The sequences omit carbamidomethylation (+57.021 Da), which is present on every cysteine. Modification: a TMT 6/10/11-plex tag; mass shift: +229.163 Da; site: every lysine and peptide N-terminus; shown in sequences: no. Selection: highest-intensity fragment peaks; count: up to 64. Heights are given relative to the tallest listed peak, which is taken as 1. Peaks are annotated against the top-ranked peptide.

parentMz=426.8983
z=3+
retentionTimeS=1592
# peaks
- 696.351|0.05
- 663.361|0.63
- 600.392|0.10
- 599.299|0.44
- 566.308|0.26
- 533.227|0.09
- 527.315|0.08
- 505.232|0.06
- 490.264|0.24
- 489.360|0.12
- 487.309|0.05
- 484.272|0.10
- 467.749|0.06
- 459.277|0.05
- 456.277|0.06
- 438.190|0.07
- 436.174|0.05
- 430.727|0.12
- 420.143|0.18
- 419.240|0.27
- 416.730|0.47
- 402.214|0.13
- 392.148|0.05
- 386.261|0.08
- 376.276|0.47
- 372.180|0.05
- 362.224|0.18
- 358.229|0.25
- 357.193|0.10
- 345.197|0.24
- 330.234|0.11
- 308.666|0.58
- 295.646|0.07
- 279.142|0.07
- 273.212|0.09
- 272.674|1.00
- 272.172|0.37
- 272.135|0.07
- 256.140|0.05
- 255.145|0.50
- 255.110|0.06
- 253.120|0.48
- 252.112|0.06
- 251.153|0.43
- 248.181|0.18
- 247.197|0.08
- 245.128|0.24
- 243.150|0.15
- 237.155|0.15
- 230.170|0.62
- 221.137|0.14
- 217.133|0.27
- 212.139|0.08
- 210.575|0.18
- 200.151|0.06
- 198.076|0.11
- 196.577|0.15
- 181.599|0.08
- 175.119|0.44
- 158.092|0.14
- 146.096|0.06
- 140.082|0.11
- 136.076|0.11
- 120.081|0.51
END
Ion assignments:
mz,ion
175.119,y(1)
272.172,y(2)
419.240,y(3)
566.308,y(4)
663.361,y(5)
467.749,y(7)++
345.197,b(1)
251.153,b(2)++
308.666,b(3)++
357.193,b(4)++
430.727,b(5)++
158.092,y(1)-NH3
255.145,y(2)-NH3
402.214,y(3)-NH3
484.272,b(2)-NH3
599.299,b(3)-NH3
696.351,b(4)-NH3
217.133,internal PF-CO
245.128,internal PF
272.135,internal RD
120.081,F immonium
230.170,tag ion
Matches:
1) DRDPFFPR: 99%
Modified residues: only the fixed ones | Theoretical neutral mass: 1277.6720 Da | Intensity explained: 51% | Bond coverage: 7 of 7 | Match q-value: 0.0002 | Neutral mass: 1277.673 Da | Order not fixed by the main ion series: none

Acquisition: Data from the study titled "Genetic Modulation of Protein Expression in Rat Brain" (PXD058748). The biological material was derived from Rattus norvegicus. Conditions of this sample: material: whole brain. Enzyme used for proteolysis: trypsin. Fragmentation: HCD; instrument: Orbitrap Fusion.